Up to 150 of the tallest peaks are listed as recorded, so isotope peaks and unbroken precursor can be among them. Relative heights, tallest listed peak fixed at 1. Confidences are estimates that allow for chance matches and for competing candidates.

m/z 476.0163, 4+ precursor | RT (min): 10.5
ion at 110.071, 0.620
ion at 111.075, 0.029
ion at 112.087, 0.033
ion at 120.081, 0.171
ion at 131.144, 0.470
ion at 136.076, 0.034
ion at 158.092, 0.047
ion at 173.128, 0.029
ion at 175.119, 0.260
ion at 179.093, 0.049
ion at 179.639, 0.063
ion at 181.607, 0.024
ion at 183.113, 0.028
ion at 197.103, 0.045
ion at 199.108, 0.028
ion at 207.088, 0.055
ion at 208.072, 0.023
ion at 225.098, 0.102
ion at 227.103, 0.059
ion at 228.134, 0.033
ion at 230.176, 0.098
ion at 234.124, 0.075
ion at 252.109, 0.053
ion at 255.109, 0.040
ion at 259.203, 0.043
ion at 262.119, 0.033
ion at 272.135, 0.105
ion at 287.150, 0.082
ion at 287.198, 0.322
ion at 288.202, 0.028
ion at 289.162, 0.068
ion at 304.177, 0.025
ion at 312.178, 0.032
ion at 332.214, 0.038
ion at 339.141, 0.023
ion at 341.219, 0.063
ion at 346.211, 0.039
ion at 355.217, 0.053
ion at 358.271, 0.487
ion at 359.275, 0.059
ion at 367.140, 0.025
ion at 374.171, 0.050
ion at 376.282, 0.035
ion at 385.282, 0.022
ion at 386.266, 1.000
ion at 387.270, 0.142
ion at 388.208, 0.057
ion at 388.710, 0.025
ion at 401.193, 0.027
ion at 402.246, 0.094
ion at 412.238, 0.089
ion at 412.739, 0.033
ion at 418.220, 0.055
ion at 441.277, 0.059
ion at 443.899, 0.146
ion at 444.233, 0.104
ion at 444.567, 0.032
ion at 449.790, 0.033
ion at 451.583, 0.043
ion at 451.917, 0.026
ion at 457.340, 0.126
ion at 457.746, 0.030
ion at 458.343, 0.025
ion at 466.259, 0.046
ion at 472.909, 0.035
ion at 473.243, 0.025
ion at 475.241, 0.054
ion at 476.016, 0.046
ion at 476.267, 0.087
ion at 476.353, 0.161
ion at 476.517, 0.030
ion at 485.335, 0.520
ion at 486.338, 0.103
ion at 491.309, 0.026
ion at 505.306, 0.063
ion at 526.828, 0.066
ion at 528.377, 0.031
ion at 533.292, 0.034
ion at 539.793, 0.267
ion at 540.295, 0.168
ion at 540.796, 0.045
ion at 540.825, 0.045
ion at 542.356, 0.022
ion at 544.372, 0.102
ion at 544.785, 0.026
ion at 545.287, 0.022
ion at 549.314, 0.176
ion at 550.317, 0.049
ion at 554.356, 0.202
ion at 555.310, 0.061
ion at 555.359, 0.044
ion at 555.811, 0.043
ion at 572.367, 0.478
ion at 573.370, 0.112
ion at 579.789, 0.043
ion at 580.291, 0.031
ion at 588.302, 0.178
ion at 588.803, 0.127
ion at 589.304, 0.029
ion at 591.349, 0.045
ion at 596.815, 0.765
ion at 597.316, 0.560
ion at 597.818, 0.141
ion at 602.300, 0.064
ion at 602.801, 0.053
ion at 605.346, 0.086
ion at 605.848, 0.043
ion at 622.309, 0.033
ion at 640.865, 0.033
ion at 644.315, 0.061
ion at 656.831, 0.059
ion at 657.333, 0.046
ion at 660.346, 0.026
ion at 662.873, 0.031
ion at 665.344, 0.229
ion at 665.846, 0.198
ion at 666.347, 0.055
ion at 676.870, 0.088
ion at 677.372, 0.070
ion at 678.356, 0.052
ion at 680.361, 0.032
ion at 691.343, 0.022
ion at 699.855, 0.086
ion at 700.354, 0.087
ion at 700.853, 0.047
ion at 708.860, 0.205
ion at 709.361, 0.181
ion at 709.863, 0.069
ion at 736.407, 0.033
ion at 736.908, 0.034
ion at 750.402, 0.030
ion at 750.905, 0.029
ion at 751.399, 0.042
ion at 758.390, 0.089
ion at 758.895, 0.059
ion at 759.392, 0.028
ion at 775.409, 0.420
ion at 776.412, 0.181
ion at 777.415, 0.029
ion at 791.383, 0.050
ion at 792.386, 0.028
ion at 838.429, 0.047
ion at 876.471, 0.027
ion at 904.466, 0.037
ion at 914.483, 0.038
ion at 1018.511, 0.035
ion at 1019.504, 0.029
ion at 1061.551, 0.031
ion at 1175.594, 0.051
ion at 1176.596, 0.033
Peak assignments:
* 175.119 = y1
* 289.162 = y2
* 402.246 = y3
* 549.314 = y4
* 678.356 = y5
* 775.409 = y6
* 388.208 = y6^2+
* 466.259 = y7^2+
* 539.793 = y8^2+
* 596.815 = y9^2+
* 665.344 = y10^2+
* 443.899 = y10^3+
* 708.860 = y11^2+
* 472.909 = y11^3+
* 758.390 = y12^2+
* 355.217 = b5^2+
* 412.238 = b6^2+
* 676.870 = b10^2+
* 451.583 = b10^3+
* 750.402 = b11^2+
* 158.092 = y1-NH3
* 272.135 = y2-NH3
* 660.346 = y5-H2O
* 914.483 = y7-NH3
* 457.746 = y7-NH3^2+
* 1061.551 = y8-NH3
* 1175.594 = y9-NH3
* 588.302 = y9-NH3^2+
* 656.831 = y10-NH3^2+
* 699.855 = y11-H2O^2+
* 700.354 = y11-NH3^2+
* 346.211 = b5-H2O^2+
* 555.310 = b8-NH3^2+
* 476.016 = parent^4+
* 197.103 = internal SH-CO
* 199.108 = internal PE-CO
* 207.088 = internal SH-H2O
* 225.098 = internal SH
* 227.103 = internal PE
* 228.134 = internal IN
* 234.124 = internal NF-CO
* 252.109 = internal HN
* 262.119 = internal NF
* 304.177 = internal FR
* 339.141 = internal SHN
* 374.171 = internal PEF
* 418.220 = internal NFR
* 110.071 = imm(H)
* 112.087 = imm(R-NH3)
* 120.081 = imm(F)
* 131.144 = reporter ion
* 111.075 = imm(H) iso1
* 388.710 = y6^2+ iso1
* 412.739 = b6^2+ iso1
* 444.233 = y10^3+ iso1
* 444.567 = y10^3+ iso2
* 451.917 = b10^3+ iso1
* 473.243 = y11^3+ iso1
* 476.267 = parent^4+ iso1
* 476.517 = parent^4+ iso2
* 540.295 = y8^2+ iso1
* 540.796 = y8^2+ iso2
* 550.317 = y4 iso1
* 555.811 = b8-NH3^2+ iso1
* 588.803 = y9-NH3^2+ iso1
* 589.304 = y9-NH3^2+ iso2
* 597.316 = y9^2+ iso1
* 597.818 = y9^2+ iso2
* 657.333 = y10-NH3^2+ iso1
* 665.846 = y10^2+ iso1
* 666.347 = y10^2+ iso2
* 677.372 = b10^2+ iso1
* 700.853 = y11-NH3^2+ iso1
* 709.361 = y11^2+ iso1
* 709.863 = y11^2+ iso2
* 750.905 = b11^2+ iso1
* 758.895 = y12^2+ iso1
* 759.392 = y12^2+ iso2
* 776.412 = y6 iso1
* 777.415 = y6 iso2
* 1176.596 = y9-NH3 iso1
Peptide: (tmt)-GVVSHNFRPEFINR, 99%
PTMs: a TMT 6/10/11-plex tag on the N-terminus | Formula: C83[13C]4H134N25[15N]O22 | Theoretical neutral mass: 1900.0271 Da | Mass error: +4.7 ppm | Backbone bonds with an ion: 12 of 13 | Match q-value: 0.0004 | Species: Escherichia coli | Neutral mass: 1900.036 Da | Residues whose order the peaks leave open: G1-V2

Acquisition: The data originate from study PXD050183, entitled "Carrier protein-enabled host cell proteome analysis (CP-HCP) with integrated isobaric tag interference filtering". Material from Escherichia coli was analysed. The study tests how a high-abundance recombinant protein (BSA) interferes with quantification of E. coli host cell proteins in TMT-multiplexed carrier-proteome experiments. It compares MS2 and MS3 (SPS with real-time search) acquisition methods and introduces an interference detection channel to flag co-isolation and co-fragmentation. Recorded for this sample: strain: DH5-alpha; material: cell lysate digest; medium: LB broth. Enzyme used for proteolysis: trypsin. The measurements used Orbitrap Fusion as the mass spectrometer and HCD for fragmentation.